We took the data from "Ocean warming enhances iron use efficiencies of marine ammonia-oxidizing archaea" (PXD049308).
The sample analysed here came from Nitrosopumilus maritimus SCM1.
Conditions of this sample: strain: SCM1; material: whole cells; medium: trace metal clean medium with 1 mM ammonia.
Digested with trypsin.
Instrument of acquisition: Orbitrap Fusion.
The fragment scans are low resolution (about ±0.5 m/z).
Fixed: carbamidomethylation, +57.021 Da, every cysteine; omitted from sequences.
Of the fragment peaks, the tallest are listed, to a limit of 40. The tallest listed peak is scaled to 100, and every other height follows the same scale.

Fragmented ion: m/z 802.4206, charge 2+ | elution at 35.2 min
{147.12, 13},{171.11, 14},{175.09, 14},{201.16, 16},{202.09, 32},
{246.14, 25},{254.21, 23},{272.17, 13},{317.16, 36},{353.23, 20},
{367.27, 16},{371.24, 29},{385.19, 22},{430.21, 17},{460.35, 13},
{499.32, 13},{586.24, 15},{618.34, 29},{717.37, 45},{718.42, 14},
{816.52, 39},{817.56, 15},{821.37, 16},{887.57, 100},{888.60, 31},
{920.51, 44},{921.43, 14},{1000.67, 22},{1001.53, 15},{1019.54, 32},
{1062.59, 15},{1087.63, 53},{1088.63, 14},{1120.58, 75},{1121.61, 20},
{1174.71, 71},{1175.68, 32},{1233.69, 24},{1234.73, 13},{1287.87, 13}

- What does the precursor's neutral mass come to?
  The expression (m/z − 1.00728) × 2 evaluates to 1602.827 Da.

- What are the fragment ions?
  - y1+, 175.09
- y4+, 460.35
- y6+, 618.34
- y8+, 816.52
- y9+, 887.57
- y10+, 1000.67
- y11+, 1087.63
- y12+, 1174.71
- y13+, 1287.87
- b2+, 202.09
- b3+, 317.16
- b4+, 430.21
- y2-H2O+, 272.17
- b5-H2O+, 499.32
- b6-H2O+, 586.24
- b7+ or y7+, 717.37
- y8+ iso1, 817.56
- y9+ iso1, 888.60
- y10+ iso1, 1001.53
- y11+ iso1, 1088.63
- y12+ iso1, 1175.68

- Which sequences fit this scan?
  NSDLSSIAVVSALGDR (prob. 99%)

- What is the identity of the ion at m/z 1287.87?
  m/z 1287.87 is y13+: the last 13 residues (LSSIAVVSALGDR), charge 1+.

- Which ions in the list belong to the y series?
  y1, y4, y6, y8, y9, y10, y11, y12 and y13.